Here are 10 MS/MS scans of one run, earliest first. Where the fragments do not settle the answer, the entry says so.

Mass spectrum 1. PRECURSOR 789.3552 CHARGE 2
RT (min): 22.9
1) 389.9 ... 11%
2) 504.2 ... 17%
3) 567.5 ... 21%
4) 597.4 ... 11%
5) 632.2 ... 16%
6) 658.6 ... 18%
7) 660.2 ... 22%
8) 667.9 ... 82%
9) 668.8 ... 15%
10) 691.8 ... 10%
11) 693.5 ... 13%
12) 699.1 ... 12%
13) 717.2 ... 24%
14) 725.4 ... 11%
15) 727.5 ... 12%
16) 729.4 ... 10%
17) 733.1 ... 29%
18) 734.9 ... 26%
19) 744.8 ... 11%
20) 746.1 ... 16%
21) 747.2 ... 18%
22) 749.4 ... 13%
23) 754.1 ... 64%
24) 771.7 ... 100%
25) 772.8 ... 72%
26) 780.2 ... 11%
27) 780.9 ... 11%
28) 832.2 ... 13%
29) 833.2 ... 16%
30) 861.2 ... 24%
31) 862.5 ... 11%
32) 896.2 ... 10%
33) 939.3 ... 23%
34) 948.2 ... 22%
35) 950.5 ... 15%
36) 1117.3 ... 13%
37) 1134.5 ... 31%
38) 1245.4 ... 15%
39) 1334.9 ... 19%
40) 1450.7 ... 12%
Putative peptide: [Carbamidomethyl]-ADAEGESDLENSRK
Confidence in the match: 0.75
Other candidates: something else, 0.25
Explained peaks:
1) 389.9 ... 11% <n/a>
2) 504.2 ... 17% <y4>
3) 567.5 ... 21% <n/a>
4) 597.4 ... 11% <n/a>
5) 632.2 ... 16% <y11 2+>
6) 658.6 ... 18% <n/a>
7) 660.2 ... 22% <n/a>
8) 667.9 ... 82% <y12 2+>
9) 668.8 ... 15% <n/a>
10) 691.8 ... 10% <n/a>
11) 693.5 ... 13% <n/a>
12) 699.1 ... 12% <b7-H2O>
13) 717.2 ... 24% <b7>
14) 725.4 ... 11% <y13 2+>
15) 727.5 ... 12% <n/a>
16) 729.4 ... 10% <y6-NH3>
17) 733.1 ... 29% <n/a>
18) 734.9 ... 26% <n/a>
19) 744.8 ... 11% <n/a>
20) 746.1 ... 16% <n/a>
21) 747.2 ... 18% <n/a>
22) 749.4 ... 13% <n/a>
23) 754.1 ... 64% <n/a>
24) 771.7 ... 100% <n/a>
25) 772.8 ... 72% <n/a>
26) 780.2 ... 11% <p-H2O 2+>
27) 780.9 ... 11% <n/a>
28) 832.2 ... 13% <b8>
29) 833.2 ... 16% <n/a>
30) 861.2 ... 24% <y7>
31) 862.5 ... 11% <n/a>
32) 896.2 ... 10% <n/a>
33) 939.3 ... 23% <n/a>
34) 948.2 ... 22% <y8>
35) 950.5 ... 15% <n/a>
36) 1117.3 ... 13% <n/a>
37) 1134.5 ... 31% <y10>
38) 1245.4 ... 15% <n/a>
39) 1334.9 ... 19% <n/a>
40) 1450.7 ... 12% <n/a>

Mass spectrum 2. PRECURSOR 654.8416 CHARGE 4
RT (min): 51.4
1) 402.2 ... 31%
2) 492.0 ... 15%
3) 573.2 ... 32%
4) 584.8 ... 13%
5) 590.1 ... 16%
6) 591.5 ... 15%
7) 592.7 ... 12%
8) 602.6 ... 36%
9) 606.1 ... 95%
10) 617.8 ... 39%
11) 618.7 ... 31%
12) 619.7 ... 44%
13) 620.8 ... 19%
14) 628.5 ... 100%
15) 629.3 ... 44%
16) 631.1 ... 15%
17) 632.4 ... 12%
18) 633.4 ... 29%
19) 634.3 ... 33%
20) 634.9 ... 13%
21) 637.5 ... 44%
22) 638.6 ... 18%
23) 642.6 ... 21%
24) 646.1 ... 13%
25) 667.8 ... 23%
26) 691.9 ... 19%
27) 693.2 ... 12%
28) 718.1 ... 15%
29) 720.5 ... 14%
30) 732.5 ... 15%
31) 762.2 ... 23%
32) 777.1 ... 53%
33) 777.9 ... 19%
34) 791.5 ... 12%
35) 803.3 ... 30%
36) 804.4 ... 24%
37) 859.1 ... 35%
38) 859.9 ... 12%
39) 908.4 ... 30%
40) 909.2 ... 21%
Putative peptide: GQHVPGSPFQFTVGPLGEGGAH[Carbamidomethyl]KVR
Confidence in the match: 0.25
Other candidates: GQHVPGSPFQFTVGPLGE[Carbamidomethyl]GGAHKVR, 0.10; something else, 0.65
Explained peaks under the best match:
1) 402.2 ... 31% <y3>
2) 492.0 ... 15% <n/a>
3) 573.2 ... 32% <n/a>
4) 584.8 ... 13% <n/a>
5) 590.1 ... 16% <n/a>
6) 591.5 ... 15% <n/a>
7) 592.7 ... 12% <n/a>
8) 602.6 ... 36% <n/a>
9) 606.1 ... 95% <n/a>
10) 617.8 ... 39% <y12 2+>
11) 618.7 ... 31% <n/a>
12) 619.7 ... 44% <y17 3+>
13) 620.8 ... 19% <n/a>
14) 628.5 ... 100% <n/a>
15) 629.3 ... 44% <n/a>
16) 631.1 ... 15% <n/a>
17) 632.4 ... 12% <n/a>
18) 633.4 ... 29% <b12-H2O 2+>
19) 634.3 ... 33% <n/a>
20) 634.9 ... 13% <n/a>
21) 637.5 ... 44% <n/a>
22) 638.6 ... 18% <n/a>
23) 642.6 ... 21% <b12 2+>
24) 646.1 ... 13% <n/a>
25) 667.8 ... 23% <y13 2+>
26) 691.9 ... 19% <b13 2+>
27) 693.2 ... 12% <n/a>
28) 718.1 ... 15% <y14 2+>
29) 720.5 ... 14% <b14 2+>
30) 732.5 ... 15% <n/a>
31) 762.2 ... 23% <n/a>
32) 777.1 ... 53% <n/a>
33) 777.9 ... 19% <n/a>
34) 791.5 ... 12% <y15 2+>
35) 803.3 ... 30% <n/a>
36) 804.4 ... 24% <n/a>
37) 859.1 ... 35% <n/a>
38) 859.9 ... 12% <n/a>
39) 908.4 ... 30% <n/a>
40) 909.2 ... 21% <n/a>

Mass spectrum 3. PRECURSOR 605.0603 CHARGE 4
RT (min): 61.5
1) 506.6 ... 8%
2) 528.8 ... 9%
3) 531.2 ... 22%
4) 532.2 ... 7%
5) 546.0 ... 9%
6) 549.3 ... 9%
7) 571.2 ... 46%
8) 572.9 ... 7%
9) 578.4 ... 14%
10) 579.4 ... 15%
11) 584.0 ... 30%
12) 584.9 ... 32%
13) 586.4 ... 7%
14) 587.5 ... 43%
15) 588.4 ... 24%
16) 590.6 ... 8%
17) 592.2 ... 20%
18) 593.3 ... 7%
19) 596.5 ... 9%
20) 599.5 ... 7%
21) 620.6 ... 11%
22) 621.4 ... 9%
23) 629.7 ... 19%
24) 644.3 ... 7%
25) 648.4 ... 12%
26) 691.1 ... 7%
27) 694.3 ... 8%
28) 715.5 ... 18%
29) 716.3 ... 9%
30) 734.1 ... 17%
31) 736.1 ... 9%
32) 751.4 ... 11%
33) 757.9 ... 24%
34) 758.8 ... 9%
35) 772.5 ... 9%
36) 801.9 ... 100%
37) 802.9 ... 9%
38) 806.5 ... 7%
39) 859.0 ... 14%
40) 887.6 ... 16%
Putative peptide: [Carbamidomethyl]-AKPKEADESLNFEEQILEAAK
Confidence in the match: 0.25
Other candidates: something else, 0.75
Explained peaks:
1) 506.6 ... 8% <n/a>
2) 528.8 ... 9% <n/a>
3) 531.2 ... 22% <y5>
4) 532.2 ... 7% <y5 iso1>
5) 546.0 ... 9% <n/a>
6) 549.3 ... 9% <n/a>
7) 571.2 ... 46% <n/a>
8) 572.9 ... 7% <n/a>
9) 578.4 ... 14% <n/a>
10) 579.4 ... 15% <n/a>
11) 584.0 ... 30% <n/a>
12) 584.9 ... 32% <n/a>
13) 586.4 ... 7% <n/a>
14) 587.5 ... 43% <n/a>
15) 588.4 ... 24% <n/a>
16) 590.6 ... 8% <n/a>
17) 592.2 ... 20% <n/a>
18) 593.3 ... 7% <n/a>
19) 596.5 ... 9% <n/a>
20) 599.5 ... 7% <n/a>
21) 620.6 ... 11% <n/a>
22) 621.4 ... 9% <n/a>
23) 629.7 ... 19% <n/a>
24) 644.3 ... 7% <y6>
25) 648.4 ... 12% <n/a>
26) 691.1 ... 7% <n/a>
27) 694.3 ... 8% <n/a>
28) 715.5 ... 18% <n/a>
29) 716.3 ... 9% <n/a>
30) 734.1 ... 17% <n/a>
31) 736.1 ... 9% <n/a>
32) 751.4 ... 11% <n/a>
33) 757.9 ... 24% <n/a>
34) 758.8 ... 9% <n/a>
35) 772.5 ... 9% <y7>
36) 801.9 ... 100% <n/a>
37) 802.9 ... 9% <n/a>
38) 806.5 ... 7% <n/a>
39) 859.0 ... 14% <n/a>
40) 887.6 ... 16% <b15 2+>

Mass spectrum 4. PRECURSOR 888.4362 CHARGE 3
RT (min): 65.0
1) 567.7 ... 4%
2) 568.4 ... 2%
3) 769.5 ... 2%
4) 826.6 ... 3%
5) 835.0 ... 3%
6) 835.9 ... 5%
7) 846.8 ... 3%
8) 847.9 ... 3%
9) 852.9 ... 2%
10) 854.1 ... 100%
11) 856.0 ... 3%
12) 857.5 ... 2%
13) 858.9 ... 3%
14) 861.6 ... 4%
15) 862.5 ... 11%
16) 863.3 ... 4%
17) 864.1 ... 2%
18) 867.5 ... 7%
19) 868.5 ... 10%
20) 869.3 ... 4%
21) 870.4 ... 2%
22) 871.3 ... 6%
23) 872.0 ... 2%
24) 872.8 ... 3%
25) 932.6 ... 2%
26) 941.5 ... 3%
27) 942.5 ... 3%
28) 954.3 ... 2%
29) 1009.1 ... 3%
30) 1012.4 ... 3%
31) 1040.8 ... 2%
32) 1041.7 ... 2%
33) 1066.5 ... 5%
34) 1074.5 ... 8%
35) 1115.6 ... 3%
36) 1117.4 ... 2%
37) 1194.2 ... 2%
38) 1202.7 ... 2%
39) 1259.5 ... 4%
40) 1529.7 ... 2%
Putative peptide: [Carbamidomethyl]-LQRELEDATETADAMNREVSSLK
Confidence in the match: 0.25
Other candidates: LQRELED[Carbamidomethyl]ATETADAMNREVSSLK, 0.05; something else, 0.70
Explained peaks under the best match:
1) 567.7 ... 4% <n/a>
2) 568.4 ... 2% <n/a>
3) 769.5 ... 2% <n/a>
4) 826.6 ... 3% <n/a>
5) 835.0 ... 3% <n/a>
6) 835.9 ... 5% <n/a>
7) 846.8 ... 3% <n/a>
8) 847.9 ... 3% <n/a>
9) 852.9 ... 2% <y16-H2O 2+>
10) 854.1 ... 100% <n/a>
11) 856.0 ... 3% <n/a>
12) 857.5 ... 2% <b15-H2O 2+>
13) 858.9 ... 3% <n/a>
14) 861.6 ... 4% <n/a>
15) 862.5 ... 11% <n/a>
16) 863.3 ... 4% <n/a>
17) 864.1 ... 2% <n/a>
18) 867.5 ... 7% <n/a>
19) 868.5 ... 10% <n/a>
20) 869.3 ... 4% <n/a>
21) 870.4 ... 2% <n/a>
22) 871.3 ... 6% <n/a>
23) 872.0 ... 2% <n/a>
24) 872.8 ... 3% <n/a>
25) 932.6 ... 2% <y8>
26) 941.5 ... 3% <b7>
27) 942.5 ... 3% <n/a>
28) 954.3 ... 2% <n/a>
29) 1009.1 ... 3% <n/a>
30) 1012.4 ... 3% <b8>
31) 1040.8 ... 2% <y19 2+>
32) 1041.7 ... 2% <n/a>
33) 1066.5 ... 5% <n/a>
34) 1074.5 ... 8% <n/a>
35) 1115.6 ... 3% <b19 2+>
36) 1117.4 ... 2% <n/a>
37) 1194.2 ... 2% <n/a>
38) 1202.7 ... 2% <n/a>
39) 1259.5 ... 4% <n/a>
40) 1529.7 ... 2% <b13>

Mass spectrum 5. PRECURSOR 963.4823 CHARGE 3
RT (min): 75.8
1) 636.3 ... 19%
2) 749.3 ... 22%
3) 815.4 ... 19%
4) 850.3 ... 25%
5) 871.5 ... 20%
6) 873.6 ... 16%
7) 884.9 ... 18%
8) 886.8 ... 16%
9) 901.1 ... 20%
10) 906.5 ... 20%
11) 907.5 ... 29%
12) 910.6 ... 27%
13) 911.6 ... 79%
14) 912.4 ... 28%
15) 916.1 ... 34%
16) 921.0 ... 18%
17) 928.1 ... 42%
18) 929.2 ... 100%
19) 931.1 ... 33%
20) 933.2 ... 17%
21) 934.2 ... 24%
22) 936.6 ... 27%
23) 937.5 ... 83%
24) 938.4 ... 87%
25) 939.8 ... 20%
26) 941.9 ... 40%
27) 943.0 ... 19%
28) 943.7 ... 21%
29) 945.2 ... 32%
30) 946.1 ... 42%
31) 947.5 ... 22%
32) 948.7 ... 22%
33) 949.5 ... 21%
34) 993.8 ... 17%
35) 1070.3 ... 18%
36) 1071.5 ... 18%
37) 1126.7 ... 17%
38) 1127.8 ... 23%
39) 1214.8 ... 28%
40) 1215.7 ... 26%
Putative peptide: unassigned

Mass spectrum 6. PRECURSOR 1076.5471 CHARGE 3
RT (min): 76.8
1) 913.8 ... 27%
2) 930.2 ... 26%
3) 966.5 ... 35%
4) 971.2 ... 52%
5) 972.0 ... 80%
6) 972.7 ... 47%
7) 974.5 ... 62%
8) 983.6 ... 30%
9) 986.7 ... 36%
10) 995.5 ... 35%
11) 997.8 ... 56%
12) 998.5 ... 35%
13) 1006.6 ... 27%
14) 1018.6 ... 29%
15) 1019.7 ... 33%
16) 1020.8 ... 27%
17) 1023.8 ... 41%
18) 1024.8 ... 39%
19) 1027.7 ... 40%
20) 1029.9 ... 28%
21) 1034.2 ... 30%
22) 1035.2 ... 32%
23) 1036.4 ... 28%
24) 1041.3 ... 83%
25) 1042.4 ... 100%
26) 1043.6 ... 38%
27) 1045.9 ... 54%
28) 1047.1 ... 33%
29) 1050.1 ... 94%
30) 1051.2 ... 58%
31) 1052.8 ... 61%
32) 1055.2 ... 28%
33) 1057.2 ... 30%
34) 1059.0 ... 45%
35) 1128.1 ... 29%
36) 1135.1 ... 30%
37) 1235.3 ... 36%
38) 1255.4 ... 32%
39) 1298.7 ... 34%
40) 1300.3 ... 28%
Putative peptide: unassigned

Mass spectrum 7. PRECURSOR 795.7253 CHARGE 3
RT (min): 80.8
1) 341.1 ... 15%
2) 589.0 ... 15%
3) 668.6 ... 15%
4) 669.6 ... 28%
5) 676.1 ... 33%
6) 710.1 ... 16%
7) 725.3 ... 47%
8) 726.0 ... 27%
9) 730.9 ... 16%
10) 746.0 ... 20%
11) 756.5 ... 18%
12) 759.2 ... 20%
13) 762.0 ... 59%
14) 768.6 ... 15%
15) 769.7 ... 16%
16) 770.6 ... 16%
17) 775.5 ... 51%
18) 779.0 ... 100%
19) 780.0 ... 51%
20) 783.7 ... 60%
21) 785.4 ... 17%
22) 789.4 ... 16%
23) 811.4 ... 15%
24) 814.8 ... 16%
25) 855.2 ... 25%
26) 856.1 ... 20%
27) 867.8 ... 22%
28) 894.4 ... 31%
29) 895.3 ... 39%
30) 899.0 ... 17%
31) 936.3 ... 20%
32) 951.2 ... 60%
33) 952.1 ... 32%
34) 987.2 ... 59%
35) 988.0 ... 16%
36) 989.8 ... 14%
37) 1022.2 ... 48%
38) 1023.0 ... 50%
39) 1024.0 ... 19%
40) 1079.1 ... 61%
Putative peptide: none found

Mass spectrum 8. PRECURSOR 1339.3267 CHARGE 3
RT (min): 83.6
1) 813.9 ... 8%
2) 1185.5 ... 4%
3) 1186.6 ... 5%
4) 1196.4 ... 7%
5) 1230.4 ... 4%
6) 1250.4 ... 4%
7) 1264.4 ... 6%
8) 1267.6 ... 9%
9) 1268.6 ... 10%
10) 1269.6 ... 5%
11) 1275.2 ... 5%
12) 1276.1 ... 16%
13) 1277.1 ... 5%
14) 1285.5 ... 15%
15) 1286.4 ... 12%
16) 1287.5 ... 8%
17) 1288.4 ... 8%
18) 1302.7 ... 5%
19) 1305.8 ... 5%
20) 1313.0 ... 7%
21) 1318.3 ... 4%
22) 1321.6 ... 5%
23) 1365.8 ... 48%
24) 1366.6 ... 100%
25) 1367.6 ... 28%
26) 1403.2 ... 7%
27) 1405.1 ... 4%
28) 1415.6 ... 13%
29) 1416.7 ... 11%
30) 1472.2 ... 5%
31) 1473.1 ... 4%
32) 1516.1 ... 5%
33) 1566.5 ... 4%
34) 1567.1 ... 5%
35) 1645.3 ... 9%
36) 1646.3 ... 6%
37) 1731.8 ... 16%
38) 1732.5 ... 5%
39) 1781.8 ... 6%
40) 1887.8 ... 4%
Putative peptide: ILTQVGDGTTSLVPGWNLFC[Carbamidomethyl]TEPEPVTSFHC[Carbamidomethyl]EVVPK as its M+1 isotope
Confidence in the match: 0.30
Other candidates: ILTQVGDGTTSLVPGWN[Deamidated]LFC[Carbamidomethyl]TEPEPVTSFHC[Carbamidomethyl]EVVPK, 0.15; something else, 0.55
Explained peaks under the best match:
1) 813.9 ... 8% <n/a>
2) 1185.5 ... 4% <y10-H2O>
3) 1186.6 ... 5% <n/a>
4) 1196.4 ... 7% <n/a>
5) 1230.4 ... 4% <n/a>
6) 1250.4 ... 4% <n/a>
7) 1264.4 ... 6% <n/a>
8) 1267.6 ... 9% <b13-H2O>
9) 1268.6 ... 10% <b13-NH3>
10) 1269.6 ... 5% <b13-NH3 iso1>
11) 1275.2 ... 5% <n/a>
12) 1276.1 ... 16% <n/a>
13) 1277.1 ... 5% <n/a>
14) 1285.5 ... 15% <b13 or y11-NH3>
15) 1286.4 ... 12% <n/a>
16) 1287.5 ... 8% <n/a>
17) 1288.4 ... 8% <n/a>
18) 1302.7 ... 5% <y11>
19) 1305.8 ... 5% <n/a>
20) 1313.0 ... 7% <n/a>
21) 1318.3 ... 4% <n/a>
22) 1321.6 ... 5% <n/a>
23) 1365.8 ... 48% <y23 2+>
24) 1366.6 ... 100% <n/a>
25) 1367.6 ... 28% <n/a>
26) 1403.2 ... 7% <n/a>
27) 1405.1 ... 4% <n/a>
28) 1415.6 ... 13% <y24 2+>
29) 1416.7 ... 11% <n/a>
30) 1472.2 ... 5% <n/a>
31) 1473.1 ... 4% <n/a>
32) 1516.1 ... 5% <n/a>
33) 1566.5 ... 4% <n/a>
34) 1567.1 ... 5% <n/a>
35) 1645.3 ... 9% <n/a>
36) 1646.3 ... 6% <n/a>
37) 1731.8 ... 16% <n/a>
38) 1732.5 ... 5% <n/a>
39) 1781.8 ... 6% <n/a>
40) 1887.8 ... 4% <n/a>

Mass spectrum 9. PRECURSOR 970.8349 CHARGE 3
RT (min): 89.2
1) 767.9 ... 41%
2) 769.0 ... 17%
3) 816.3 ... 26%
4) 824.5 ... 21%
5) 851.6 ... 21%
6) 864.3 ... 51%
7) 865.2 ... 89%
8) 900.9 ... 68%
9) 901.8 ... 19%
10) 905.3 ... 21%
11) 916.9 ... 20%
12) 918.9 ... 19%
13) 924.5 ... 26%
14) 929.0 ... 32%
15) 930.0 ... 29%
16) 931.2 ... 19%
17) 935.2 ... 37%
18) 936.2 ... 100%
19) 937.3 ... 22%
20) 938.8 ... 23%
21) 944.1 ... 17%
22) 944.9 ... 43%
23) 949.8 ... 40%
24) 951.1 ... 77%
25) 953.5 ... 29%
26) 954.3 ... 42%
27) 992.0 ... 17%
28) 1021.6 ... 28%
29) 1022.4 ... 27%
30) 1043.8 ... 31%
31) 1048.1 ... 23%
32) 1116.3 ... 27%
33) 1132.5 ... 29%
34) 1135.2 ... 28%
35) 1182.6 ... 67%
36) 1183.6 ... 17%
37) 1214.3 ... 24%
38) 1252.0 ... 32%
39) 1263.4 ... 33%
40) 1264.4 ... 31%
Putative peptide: none found

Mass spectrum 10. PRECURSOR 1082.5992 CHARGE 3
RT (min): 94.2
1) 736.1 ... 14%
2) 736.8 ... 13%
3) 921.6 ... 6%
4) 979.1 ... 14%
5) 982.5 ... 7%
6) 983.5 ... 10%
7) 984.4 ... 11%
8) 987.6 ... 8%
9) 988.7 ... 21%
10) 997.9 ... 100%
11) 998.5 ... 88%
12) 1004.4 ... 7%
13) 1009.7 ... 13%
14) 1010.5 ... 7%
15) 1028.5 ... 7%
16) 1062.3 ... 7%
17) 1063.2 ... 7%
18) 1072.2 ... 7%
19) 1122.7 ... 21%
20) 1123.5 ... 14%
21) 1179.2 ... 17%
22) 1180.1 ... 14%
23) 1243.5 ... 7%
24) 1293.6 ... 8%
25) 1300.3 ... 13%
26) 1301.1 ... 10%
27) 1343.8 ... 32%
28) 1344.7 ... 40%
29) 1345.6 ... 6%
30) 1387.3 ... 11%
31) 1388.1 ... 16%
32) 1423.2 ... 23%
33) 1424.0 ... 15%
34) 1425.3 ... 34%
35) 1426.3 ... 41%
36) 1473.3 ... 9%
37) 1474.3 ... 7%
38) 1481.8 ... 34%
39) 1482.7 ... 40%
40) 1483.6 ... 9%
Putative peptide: [Carbamidomethyl]-LLLYSNQLTSVDSGLLSNLGALTELRLER
Confidence in the match: 0.35
Other candidates: something else, 0.65
Explained peaks:
1) 736.1 ... 14% <n/a>
2) 736.8 ... 13% <n/a>
3) 921.6 ... 6% <y17 2+>
4) 979.1 ... 14% <y18 2+>
5) 982.5 ... 7% <n/a>
6) 983.5 ... 10% <n/a>
7) 984.4 ... 11% <n/a>
8) 987.6 ... 8% <n/a>
9) 988.7 ... 21% <b18 2+>
10) 997.9 ... 100% <n/a>
11) 998.5 ... 88% <n/a>
12) 1004.4 ... 7% <n/a>
13) 1009.7 ... 13% <n/a>
14) 1010.5 ... 7% <n/a>
15) 1028.5 ... 7% <y19 2+>
16) 1062.3 ... 7% <n/a>
17) 1063.2 ... 7% <y20-H2O 2+>
18) 1072.2 ... 7% <y20 2+>
19) 1122.7 ... 21% <y21 2+>
20) 1123.5 ... 14% <n/a>
21) 1179.2 ... 17% <y22 2+>
22) 1180.1 ... 14% <n/a>
23) 1243.5 ... 7% <y23 2+>
24) 1293.6 ... 8% <n/a>
25) 1300.3 ... 13% <y24 2+>
26) 1301.1 ... 10% <n/a>
27) 1343.8 ... 32% <y25 2+>
28) 1344.7 ... 40% <n/a>
29) 1345.6 ... 6% <n/a>
30) 1387.3 ... 11% <n/a>
31) 1388.1 ... 16% <n/a>
32) 1423.2 ... 23% <n/a>
33) 1424.0 ... 15% <n/a>
34) 1425.3 ... 34% <y26 2+>
35) 1426.3 ... 41% <n/a>
36) 1473.3 ... 9% <n/a>
37) 1474.3 ... 7% <n/a>
38) 1481.8 ... 34% <y27 2+>
39) 1482.7 ... 40% <n/a>
40) 1483.6 ... 9% <n/a>

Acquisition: The protease used was trypsin. The peptide ions were fragmented by CID. MS2 resolution: low (0.5 m/z tolerance).